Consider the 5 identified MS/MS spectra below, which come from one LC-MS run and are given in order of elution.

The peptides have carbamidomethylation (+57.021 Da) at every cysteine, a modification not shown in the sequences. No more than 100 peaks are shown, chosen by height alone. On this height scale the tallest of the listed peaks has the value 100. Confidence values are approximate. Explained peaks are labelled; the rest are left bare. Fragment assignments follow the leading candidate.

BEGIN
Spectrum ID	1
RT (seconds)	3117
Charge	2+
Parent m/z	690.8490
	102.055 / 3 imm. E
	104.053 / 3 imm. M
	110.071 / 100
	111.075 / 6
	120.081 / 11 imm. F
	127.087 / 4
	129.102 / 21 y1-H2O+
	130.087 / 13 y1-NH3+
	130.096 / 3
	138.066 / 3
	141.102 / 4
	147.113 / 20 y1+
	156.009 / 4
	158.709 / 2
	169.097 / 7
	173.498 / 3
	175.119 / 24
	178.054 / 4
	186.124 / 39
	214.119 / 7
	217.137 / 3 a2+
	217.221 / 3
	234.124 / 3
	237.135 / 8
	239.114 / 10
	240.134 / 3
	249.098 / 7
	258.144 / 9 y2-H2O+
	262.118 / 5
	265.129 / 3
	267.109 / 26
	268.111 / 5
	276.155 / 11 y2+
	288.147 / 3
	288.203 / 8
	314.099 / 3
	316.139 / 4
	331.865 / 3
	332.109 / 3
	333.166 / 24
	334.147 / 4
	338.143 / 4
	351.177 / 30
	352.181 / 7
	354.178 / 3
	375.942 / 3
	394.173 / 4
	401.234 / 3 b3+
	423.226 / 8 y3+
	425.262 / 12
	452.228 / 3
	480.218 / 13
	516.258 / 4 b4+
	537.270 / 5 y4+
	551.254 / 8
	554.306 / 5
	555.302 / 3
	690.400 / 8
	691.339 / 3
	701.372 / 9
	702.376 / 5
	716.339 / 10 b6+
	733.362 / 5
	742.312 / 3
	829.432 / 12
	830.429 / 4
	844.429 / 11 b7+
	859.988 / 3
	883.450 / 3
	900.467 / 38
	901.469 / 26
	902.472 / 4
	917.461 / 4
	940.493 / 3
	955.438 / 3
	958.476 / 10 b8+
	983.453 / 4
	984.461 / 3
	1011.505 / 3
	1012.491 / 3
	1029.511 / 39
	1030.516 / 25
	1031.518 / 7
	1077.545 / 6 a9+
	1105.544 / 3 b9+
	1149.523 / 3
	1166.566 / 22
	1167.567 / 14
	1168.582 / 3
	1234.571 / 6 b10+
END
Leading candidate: MLRDAEKNFEK (high, 95%)
Precursor mass error: -2.4 ppm
Share of listed intensity explained: 19%
Neutral mass: 1379.683 Da
Likely also present: NVHEAQFEHLR (2+), giving 175.119 (y1+), 214.119 (b2+), 288.203 (y2+), 351.177 (b3+), 425.262 (y3+), 480.218 (b4+), 551.254 (b5+), 554.306 (y4+), 701.372 (y5+), 829.432 (y6+), 900.467 (y7+), 1029.511 (y8+), 1166.566 (y9+)

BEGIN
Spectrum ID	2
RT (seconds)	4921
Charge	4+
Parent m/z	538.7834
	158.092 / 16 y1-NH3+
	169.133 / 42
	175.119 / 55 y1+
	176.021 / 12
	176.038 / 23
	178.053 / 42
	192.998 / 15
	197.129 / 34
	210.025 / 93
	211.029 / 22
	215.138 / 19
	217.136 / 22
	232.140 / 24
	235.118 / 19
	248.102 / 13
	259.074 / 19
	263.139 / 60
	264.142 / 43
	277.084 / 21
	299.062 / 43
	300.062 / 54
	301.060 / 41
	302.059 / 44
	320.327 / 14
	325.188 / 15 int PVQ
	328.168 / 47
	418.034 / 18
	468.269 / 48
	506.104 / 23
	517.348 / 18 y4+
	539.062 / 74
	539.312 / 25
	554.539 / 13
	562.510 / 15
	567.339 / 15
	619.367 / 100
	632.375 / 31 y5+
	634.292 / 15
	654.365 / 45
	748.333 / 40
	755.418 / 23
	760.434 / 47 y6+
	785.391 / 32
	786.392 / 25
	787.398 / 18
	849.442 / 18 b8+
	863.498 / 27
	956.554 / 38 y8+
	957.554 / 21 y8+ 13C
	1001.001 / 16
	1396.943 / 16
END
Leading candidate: LPHASLTEAM(ox)EPVQDTLKR (high, 90%)
Precursor mass error: +2.4 ppm
Share of listed intensity explained: 16%
Neutral mass: 2151.104 Da
Likely also present: RGSGEFNLTSVVGHR (3+), giving 468.269 (y4+), 567.339 (y5+), 634.292 (b6+), 654.365 (y6+), 755.418 (y7+)

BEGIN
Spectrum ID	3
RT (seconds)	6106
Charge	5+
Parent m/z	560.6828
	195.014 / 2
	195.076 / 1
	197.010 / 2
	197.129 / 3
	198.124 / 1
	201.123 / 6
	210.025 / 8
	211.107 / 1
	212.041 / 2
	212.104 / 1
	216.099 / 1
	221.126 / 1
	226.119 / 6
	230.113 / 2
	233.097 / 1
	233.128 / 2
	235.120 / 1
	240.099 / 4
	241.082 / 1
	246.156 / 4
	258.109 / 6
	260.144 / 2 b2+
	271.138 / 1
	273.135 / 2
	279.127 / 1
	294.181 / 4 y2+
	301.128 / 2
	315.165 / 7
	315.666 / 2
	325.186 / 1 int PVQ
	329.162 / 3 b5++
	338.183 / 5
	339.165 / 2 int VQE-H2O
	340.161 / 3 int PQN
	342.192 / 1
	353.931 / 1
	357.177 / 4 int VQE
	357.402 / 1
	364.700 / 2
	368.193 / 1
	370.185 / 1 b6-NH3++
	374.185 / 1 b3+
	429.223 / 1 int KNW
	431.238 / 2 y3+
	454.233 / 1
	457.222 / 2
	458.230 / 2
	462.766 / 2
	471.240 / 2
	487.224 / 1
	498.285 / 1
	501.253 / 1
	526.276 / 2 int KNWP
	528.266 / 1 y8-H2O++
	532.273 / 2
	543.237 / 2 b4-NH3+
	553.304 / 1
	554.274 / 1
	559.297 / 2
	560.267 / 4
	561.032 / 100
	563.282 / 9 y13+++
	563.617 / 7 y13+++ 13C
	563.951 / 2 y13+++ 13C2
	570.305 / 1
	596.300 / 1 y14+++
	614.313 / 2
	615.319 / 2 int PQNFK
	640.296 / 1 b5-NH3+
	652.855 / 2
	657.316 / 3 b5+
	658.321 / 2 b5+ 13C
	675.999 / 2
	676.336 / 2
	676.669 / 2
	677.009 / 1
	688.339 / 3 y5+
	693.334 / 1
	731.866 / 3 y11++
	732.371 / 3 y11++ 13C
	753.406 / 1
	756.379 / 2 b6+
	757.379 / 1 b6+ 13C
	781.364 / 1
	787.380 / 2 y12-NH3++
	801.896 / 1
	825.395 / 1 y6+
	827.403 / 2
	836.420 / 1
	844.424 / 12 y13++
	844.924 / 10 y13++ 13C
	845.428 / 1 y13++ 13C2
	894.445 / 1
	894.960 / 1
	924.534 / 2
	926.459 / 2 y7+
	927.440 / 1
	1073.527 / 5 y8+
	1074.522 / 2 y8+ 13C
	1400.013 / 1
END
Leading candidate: MKNWPVQEVPQNFKFTHEQHFK (very high, 99%)
Precursor mass error: +0.9 ppm
Share of listed intensity explained: 31%
Neutral mass: 2798.378 Da

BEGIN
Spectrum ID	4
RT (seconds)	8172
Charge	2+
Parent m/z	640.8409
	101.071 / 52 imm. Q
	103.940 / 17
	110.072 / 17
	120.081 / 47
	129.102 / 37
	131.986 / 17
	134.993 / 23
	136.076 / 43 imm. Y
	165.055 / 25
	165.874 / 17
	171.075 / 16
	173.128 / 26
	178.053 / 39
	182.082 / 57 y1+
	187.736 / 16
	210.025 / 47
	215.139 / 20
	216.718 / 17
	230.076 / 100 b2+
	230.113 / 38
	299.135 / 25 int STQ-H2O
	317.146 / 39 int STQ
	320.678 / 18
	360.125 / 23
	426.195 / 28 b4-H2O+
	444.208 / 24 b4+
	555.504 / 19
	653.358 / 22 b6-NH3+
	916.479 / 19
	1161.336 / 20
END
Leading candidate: DNITLLSTQIY (high, 90%)
Precursor mass error: +1.0 ppm
Share of listed intensity explained: 43%
Neutral mass: 1279.667 Da

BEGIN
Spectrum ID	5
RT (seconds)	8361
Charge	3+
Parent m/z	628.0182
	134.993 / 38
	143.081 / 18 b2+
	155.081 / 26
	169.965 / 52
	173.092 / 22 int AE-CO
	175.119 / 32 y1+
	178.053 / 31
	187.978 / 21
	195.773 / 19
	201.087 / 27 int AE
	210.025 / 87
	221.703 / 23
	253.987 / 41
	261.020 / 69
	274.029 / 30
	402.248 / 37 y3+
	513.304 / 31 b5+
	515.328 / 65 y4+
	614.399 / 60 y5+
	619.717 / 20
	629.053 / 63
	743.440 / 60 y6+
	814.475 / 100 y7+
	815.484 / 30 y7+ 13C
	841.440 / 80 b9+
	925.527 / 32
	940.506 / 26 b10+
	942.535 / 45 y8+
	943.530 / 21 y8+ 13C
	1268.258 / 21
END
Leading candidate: AAEKLAAEGVQAEVINLR (very high, 99%)
Precursor mass error: +0.4 ppm
Share of listed intensity explained: 53%
Neutral mass: 1881.033 Da

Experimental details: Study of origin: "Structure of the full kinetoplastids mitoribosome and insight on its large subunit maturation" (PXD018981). Species in the dataset: Leishmania tarentolae and Trypanosoma cruzi cruzi. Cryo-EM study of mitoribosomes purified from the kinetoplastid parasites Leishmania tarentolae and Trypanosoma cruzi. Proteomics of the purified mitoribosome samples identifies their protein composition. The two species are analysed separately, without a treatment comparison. Digestion was done with trypsin. Instrument: Q Exactive.